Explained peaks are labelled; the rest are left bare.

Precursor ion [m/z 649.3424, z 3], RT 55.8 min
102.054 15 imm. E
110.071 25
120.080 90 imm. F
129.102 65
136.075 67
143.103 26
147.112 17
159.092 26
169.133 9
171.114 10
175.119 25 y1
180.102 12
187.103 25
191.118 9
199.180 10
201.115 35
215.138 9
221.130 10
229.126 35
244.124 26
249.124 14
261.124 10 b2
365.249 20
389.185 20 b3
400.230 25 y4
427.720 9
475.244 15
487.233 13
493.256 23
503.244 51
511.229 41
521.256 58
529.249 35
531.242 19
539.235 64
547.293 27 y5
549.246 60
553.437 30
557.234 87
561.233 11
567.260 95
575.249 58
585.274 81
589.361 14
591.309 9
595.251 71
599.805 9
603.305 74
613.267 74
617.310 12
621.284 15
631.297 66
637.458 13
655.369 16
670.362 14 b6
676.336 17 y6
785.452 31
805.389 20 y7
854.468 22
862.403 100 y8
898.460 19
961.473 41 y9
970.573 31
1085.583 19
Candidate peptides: {"M(ox)LQPALTTIVGEEFPAGR": "99%"}
PTMs: oxidation on M1
Elemental formula: C86H140N22O27S
Mass error: +3.8 ppm
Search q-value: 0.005
Neutral mass: 1945.005 Da

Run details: Digest: trypsin.